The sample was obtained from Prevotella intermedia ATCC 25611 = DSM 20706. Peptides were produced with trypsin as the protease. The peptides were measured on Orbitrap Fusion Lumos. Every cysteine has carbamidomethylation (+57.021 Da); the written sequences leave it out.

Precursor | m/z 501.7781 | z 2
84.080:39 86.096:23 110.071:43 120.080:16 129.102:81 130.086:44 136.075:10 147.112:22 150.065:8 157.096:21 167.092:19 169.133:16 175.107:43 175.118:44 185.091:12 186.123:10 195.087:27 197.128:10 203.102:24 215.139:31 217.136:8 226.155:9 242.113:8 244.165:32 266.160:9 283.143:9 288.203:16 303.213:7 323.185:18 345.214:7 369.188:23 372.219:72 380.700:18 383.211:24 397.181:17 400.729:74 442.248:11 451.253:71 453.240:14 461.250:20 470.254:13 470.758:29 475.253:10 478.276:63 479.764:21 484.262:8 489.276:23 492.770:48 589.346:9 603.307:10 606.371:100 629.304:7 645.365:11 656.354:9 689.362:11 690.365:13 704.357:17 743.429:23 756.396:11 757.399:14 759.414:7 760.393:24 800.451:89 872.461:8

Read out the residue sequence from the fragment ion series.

The precursor is at m/z 501.7781, its charge is 2+, and its neutral mass is 1001.542 Da.

y ions in order from the C-terminus, measured from water plus a proton (19.018):
y1 175.118: +156.100 = R
y2 288.203: +113.085 = L/I
y3 478.276: +190.073 = W(+3.99)
y4 606.371: +128.095 = K
y5 743.429: +137.058 = H
y6 800.451: +57.022 = G
From the final y ion to the whole peptide (MH+): 202.10 = maybe T + T

The b ions, taken from the N-terminus, build up from a proton (1.007):
b2 203.102: +202.095 = a gap that could be A + M, or T + T
b4 397.181: +194.079 = a gap that could be G + H

So far the sequence reads [gap 202.095]GHKW[Trp->Kynurenin]LR, with masses in place of the unread parts. L = Leu or Ile.

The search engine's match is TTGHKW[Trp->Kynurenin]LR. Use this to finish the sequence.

- TT: calculated 202.095, observed 202.095
Calculated mass 1001.541 Da; observed 1001.542 Da.

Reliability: 90%
Peak assignments:
m/z 84.080: imm(K-NH3)
m/z 86.096: imm(L/I)
m/z 110.071: imm(H)
m/z 167.092: int. GH-CO
m/z 175.107: a2
m/z 175.118: y1
m/z 185.091: b2-H2O
m/z 195.087: int. GH
m/z 203.102: b2
m/z 242.113: b3-H2O
m/z 266.160: int. HK
m/z 288.203: y2
m/z 369.188: a4
m/z 372.219: y5++
m/z 397.181: b4
m/z 400.729: y6++
m/z 442.248: y7-H2O++
m/z 451.253: y7++
m/z 461.250: y3-NH3
m/z 478.276: y3
m/z 492.770: p-H2O++
m/z 589.346: y4-NH3
m/z 606.371: y4
m/z 743.429: y5
m/z 800.451: y6